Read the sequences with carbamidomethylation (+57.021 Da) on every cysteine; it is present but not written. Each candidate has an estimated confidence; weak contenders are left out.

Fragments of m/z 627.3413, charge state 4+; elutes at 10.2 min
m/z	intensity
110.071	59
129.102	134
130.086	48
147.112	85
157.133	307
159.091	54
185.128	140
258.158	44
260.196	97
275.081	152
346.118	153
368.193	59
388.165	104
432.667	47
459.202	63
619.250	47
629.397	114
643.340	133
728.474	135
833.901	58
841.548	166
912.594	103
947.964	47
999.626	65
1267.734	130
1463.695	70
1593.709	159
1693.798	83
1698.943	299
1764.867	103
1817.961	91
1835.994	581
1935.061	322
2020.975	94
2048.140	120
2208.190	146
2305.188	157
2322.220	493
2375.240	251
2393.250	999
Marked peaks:
  147.112 y1
  260.196 y2
  629.397 y5
  728.474 y6
  841.548 y7
  912.594 y8
  999.626 y9
  1267.734 y12
  1698.943 y16
  1835.994 y17
  1935.061 y18
  2048.140 y19
  2208.190 y20
  2322.220 y21
  2393.250 y22
  185.128 b2
  459.202 b4
  129.102 y1-H2O
  130.086 y1-NH3
  1817.961 y17-H2O
  2305.188 y21-NH3
  2375.240 y22-H2O
  157.133 a2
  275.081 NC internal
  346.118 ANC internal
  388.165 NCI internal
  110.071 imm. H
Suggested sequence: IANCIVHSTDKGPNSALVQQLIK (0.99)
Elemental formula: C108H184N32O34S
Calculated monoisotopic mass: 2505.3373 Da
Precursor mass error: -0.5 ppm
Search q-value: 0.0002
Measured neutral mass: 2505.336 Da

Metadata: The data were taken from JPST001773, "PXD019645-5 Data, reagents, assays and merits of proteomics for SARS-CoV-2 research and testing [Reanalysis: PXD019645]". Proteolysis: trypsin. Measurements were performed with Orbitrap Fusion Lumos as the instrument.